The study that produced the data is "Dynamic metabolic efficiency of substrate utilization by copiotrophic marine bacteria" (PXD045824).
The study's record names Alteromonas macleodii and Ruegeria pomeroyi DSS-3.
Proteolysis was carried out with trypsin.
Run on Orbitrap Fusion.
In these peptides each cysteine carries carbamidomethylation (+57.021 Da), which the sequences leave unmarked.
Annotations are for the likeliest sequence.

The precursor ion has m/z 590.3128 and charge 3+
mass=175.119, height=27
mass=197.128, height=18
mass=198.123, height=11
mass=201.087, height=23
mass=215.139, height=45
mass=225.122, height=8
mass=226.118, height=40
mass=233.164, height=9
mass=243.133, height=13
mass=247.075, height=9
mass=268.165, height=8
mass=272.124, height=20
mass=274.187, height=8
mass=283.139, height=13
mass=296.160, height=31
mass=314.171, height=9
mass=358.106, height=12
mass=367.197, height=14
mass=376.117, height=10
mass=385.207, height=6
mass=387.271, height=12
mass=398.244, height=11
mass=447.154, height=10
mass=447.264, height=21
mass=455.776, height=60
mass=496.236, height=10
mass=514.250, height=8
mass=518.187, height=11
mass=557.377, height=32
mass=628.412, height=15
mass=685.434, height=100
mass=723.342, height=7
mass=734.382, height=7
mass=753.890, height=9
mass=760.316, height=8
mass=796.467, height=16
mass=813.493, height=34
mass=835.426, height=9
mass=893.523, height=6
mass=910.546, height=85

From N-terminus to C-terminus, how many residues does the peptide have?
The peptide has 17 residues.

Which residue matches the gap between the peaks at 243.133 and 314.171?
The spacing comes out at 71.038. That corresponds to alanine (A), residue mass 71.037.

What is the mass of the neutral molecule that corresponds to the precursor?
The m/z less the proton mass (1.00728), all multiplied by 3, is 1767.917 Da.

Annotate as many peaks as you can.
685.43 = y7, 910.55 = y9, 455.78 = y9 2+, 215.14 = a2, 226.12 = internal PQ, 813.49 = y8, 557.38 = y5, 296.16 = b3-H2O, 175.12 = y1, 201.09 = internal AE, 447.26 = y9-NH3 2+, 272.12 = internal AAE, 197.13 = internal VP, 796.47 = y8-NH3, 628.41 = y6, 367.20 = b4-H2O, 283.14 = internal PQG, 243.13 = b2, 358.11 = internal EMD-H2O, 387.27 = y3, 198.12 = internal PQ-CO, 376.12 = internal EMD, 447.15 = internal AEMD, 496.24 = b5-H2O, 247.08 = internal MD, 314.17 = b3, 274.19 = y2, 760.32 = b7, 225.12 = b2-H2O, 514.25 = b5, 385.21 = b4, 893.52 = y9-NH3

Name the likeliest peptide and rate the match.
EIAAEMDVPQGAGLIVR - 0.99

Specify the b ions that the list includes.
b2, b3, b4, b5 and b7.

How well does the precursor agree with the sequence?
Using the theoretical m/z of 590.3136, one obtains an error of -1.3 ppm.

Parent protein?
Ribonuclease E (rne, Q5LS75, Ruegeria pomeroyi), residues 347 to 363.